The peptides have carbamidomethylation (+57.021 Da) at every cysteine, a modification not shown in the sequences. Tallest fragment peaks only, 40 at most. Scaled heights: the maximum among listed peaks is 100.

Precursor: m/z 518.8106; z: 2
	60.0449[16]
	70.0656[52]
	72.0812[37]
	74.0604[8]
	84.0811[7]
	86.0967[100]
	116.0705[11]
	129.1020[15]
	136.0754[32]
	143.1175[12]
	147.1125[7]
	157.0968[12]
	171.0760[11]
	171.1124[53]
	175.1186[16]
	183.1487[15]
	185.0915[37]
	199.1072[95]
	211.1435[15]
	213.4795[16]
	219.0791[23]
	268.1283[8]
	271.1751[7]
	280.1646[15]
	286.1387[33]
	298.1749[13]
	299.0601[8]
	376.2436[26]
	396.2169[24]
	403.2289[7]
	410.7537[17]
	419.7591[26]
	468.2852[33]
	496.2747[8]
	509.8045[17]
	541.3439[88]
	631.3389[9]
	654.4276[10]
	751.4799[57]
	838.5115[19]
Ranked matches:
- TPSPLPVGIR: 99%
Mods: none
Explained intensity: 84%
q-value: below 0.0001
Source protein: N-acetyltransferase domain-containing protein (CNAG_02047, J9VMR4)
Precursor neutral mass: 1035.607 Da
Residues the ladder does not order: P6-I9
Peak labels: 86.0967 Imm-L/I, 199.1072 b2, 541.3439 y5, 751.4799 y7, 171.1124 a2, 70.0656 Imm-P, 185.0915 internal PS, 72.0812 Imm-V, 286.1387 b3, 468.2852 y9^2, 419.7591 y8^2, 376.2436 y7^2, 838.5115 y8, 410.7537 y8-H2O^2, 509.8045 precursor-H2O^2, 60.0449 Imm-S, 175.1186 y1, 280.1646 internal SPL-H2O, 129.1020 internal VG-CO, 211.1435 internal PL, 183.1487 internal PL-CO, 298.1749 internal SPL, 157.0968 internal VG, 654.4276 y6, 74.0604 a1, 496.2747 b5, 268.1283 b3-H2O, 271.1751 y5^2

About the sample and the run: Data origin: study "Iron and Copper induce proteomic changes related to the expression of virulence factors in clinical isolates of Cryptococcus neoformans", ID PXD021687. Organism: Cryptococcus neoformans VNI. Sample conditions: strain: clinical isolate 2807 (VNI); material: cytoplasmic protein extract of yeast cells; medium: minimal medium. Digestion was done with trypsin. Measured on Q Exactive HF.